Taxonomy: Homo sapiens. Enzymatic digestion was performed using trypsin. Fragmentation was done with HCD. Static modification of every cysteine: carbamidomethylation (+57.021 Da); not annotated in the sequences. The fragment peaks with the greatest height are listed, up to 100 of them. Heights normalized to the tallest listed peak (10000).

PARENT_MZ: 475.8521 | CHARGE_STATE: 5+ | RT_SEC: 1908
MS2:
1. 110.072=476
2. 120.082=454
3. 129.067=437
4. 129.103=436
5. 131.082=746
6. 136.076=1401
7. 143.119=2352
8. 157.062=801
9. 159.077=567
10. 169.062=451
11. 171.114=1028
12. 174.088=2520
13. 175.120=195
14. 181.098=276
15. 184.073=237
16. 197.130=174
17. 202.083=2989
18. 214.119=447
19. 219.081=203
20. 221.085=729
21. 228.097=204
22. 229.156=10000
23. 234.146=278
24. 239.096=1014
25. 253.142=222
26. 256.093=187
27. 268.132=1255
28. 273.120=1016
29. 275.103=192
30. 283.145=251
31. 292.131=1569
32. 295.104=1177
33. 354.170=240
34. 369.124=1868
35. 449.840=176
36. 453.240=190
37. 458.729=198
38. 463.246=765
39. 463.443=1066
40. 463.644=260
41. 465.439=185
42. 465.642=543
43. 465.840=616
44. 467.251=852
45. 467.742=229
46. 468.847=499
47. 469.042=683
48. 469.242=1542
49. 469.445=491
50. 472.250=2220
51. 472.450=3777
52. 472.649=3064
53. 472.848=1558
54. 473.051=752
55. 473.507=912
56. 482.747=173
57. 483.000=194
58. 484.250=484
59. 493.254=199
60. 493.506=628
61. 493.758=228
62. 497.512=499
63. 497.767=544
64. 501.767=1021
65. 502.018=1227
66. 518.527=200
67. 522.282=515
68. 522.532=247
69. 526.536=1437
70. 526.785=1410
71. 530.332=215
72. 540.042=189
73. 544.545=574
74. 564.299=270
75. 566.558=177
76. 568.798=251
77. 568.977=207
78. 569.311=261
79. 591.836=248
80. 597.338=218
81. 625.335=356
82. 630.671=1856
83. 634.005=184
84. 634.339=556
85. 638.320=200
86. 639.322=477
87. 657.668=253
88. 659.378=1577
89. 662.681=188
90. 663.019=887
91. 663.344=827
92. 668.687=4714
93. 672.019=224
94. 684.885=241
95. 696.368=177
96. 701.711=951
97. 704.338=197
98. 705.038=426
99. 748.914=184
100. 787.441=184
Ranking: {"NSAVNGQAHQSVSNRDIIHLSK": "90%"}
Mods: none; Theoretical neutral mass: 2374.2102 Da; Cleavages seen: 9 of 21; Source protein: E3 ubiquitin-protein ligase ZSWIM2 (ZSWIM2, Q8NEG5); Protein positions: 397-418; Protein's organism: Homo sapiens; Neutral mass: 2374.224 Da; Residues the ladder does not order: N1-S2, G6-Q7, A8-H9, S11-V12, S13-L20, S21-K22
Assignments: 668.687 (y18^3), 472.450 (precursor-17^5), 472.649 (precursor-17^5 M+1), 202.083 (b2), 174.088 (a2), 472.250 (precursor-18^5), 630.671 (y17^3), 472.848 (precursor-17^5 M+2), 273.120 (b3), 701.711 (y19^3), 473.051 (precursor-17^5 M+3), 110.072 (imm(H)), 129.103 (y1-18), 234.146 (y2), 569.311 (y15^3 M+1), 591.836 (y10^2), 684.885 (y12^2), 184.073 (b2-18), 568.977 (y15^3), 256.093 (b3-17), 748.914 (y13^2)